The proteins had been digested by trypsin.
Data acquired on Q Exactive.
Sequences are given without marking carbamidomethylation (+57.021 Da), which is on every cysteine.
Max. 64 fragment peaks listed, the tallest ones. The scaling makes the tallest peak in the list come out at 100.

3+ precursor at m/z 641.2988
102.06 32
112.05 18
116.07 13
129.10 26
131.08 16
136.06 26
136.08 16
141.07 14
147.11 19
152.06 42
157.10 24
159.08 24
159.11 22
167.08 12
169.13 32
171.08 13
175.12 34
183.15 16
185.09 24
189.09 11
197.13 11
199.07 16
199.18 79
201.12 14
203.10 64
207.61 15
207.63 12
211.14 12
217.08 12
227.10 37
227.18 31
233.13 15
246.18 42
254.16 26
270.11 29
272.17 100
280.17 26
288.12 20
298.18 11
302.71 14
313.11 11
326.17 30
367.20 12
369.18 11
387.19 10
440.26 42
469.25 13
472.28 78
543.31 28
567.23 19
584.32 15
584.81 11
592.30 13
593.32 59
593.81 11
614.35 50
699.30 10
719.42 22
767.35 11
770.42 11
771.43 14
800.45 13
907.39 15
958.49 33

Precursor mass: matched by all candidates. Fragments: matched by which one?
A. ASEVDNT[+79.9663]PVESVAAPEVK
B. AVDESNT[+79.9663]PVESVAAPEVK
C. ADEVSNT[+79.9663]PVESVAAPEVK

A - ASEVDNT[+79.9663]PVESVAAPEVK. b and y ions that find a matching peak: 9 for A, 6 for B and 6 for C.

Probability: 95%
Identified fragments: 102.06 imm E, 129.10 y1-H2O, 131.08 a2, 141.07 b2-H2O, 147.11 y1, 159.08 b2, 246.18 y2, 270.11 b3-H2O, 288.12 b3, 326.17 int(PVE), 369.18 b4-H2O, 387.19 b4, 472.28 y4, 543.31 y5, 614.35 y6, 699.30 b7-H3PO4, 800.45 y8